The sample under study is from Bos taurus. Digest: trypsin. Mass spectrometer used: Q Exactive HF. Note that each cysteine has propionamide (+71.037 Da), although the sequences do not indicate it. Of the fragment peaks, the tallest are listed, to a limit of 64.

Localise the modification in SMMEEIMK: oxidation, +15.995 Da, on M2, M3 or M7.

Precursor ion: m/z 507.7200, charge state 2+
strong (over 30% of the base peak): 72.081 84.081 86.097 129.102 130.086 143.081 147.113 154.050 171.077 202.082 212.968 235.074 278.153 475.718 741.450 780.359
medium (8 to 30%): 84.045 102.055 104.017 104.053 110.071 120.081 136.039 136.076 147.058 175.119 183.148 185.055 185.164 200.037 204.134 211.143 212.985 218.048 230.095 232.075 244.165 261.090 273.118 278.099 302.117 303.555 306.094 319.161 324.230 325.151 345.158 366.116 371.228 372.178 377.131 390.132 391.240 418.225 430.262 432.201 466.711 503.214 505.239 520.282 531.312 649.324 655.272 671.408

A fit to b2 at 235.074 and y6 at 780.359 is obtained with M2 and not with M3. The ions b2 at 235.074, y2 at 278.153 and y6 at 780.359 fit M2 and not M7. The modification is located at M2, i.e. SM(+15.99)MEEIMK.

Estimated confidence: 99%
Identified fragments: 147.113 is y1 | 278.153 is y2 | 391.240 is y3 | 520.282 is y4 | 649.324 is y5 | 780.359 is y6 | 235.074 is b2 | 366.116 is b3 | 129.102 is y1-H2O | 130.086 is y1-NH3 | 171.077 is b2-CH4SO | 302.117 is b3-CH4SO | 475.718 is prec-CH4SO++ | 372.178 is int(EEI) | 390.132 is int(MEE) | 503.214 is int(MEEI) | 84.045 is E-H2O immonium | 84.081 is K-NH3 immonium | 86.097 is L/I immonium | 102.055 is E immonium | 104.053 is M immonium
Further peaks fit a co-eluting peptide: SNAPILVDGK (2+, m/z 507.29): 202.082 is b2 | 204.134 is y2 | 273.118 is b3 | 319.161 is y3 | 531.312 is y5 | 741.450 is y7